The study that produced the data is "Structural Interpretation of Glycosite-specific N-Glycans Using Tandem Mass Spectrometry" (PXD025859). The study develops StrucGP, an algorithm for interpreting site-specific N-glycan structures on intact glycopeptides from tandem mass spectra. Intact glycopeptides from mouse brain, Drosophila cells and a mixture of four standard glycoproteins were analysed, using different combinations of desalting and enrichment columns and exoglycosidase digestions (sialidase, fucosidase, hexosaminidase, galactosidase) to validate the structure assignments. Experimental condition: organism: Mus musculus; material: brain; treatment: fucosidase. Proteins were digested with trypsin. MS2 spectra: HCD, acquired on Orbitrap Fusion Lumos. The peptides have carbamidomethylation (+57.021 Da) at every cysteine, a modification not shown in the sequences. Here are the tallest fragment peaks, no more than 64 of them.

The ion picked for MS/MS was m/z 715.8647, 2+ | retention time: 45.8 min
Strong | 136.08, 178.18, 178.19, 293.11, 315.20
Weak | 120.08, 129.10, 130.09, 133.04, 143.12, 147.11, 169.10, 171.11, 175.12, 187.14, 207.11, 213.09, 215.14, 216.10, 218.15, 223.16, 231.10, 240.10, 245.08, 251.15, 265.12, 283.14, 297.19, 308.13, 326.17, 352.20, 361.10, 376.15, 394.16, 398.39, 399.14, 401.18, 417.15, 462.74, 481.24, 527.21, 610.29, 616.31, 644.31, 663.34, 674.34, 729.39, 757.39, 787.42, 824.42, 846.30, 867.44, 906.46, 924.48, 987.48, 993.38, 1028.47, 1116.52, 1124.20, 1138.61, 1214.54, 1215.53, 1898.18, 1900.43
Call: YETIHLTEEPAK (near certain, 99%)
PTMs: none
Chemical formula: C64H99N15O22
Calculated monoisotopic mass: 1429.7089 Da
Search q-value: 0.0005
Organism: Mus musculus
Observed mass: 1429.715 Da
Order not fixed by the main ion series: Y1-E2, T7-E8
Peak annotations:
147.11  y1
218.15  y2
315.20  y3
674.34  y6
787.42  y7
924.48  y8
462.74  y8^2
1138.61  y10
293.11  b2
394.16  b3
644.31  b5
757.39  b6
987.48  b8
1116.52  b9
129.10  y1-H2O
130.09  y1-NH3
297.19  y3-H2O
376.15  b3-H2O
265.12  a2
616.31  a5
729.39  a6
352.20  internal TIH
481.24  internal ETIH
136.08  Imm-Y